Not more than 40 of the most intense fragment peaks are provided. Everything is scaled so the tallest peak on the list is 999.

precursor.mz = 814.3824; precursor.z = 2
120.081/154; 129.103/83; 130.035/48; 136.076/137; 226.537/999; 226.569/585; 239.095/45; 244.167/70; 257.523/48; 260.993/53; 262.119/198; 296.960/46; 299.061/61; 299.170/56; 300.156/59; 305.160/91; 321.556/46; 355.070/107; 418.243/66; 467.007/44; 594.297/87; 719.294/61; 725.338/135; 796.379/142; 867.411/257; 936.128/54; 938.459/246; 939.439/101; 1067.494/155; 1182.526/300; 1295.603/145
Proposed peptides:
- FGGALDEAAAMFSNAR, 99%
Monoisotopic mass: 1626.7460 Da; Precursor error: +2.6 ppm; Bonds covered: 9 of 15; Precursor neutral mass: 1626.750 Da
Fragment ions: y5 at 594.297; y6 at 725.338; y7 at 796.379; y8 at 867.411; y9 at 938.459; y10 at 1067.494; y11 at 1182.526; y12 at 1295.603; b3 at 262.119; GGAL internal at 299.170; ALD internal at 300.156; imm. F at 120.081

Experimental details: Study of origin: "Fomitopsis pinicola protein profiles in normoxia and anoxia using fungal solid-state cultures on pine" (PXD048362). Biological source: Fomitopsis pinicola. The protease here was trypsin. Run on Orbitrap Exploris 480.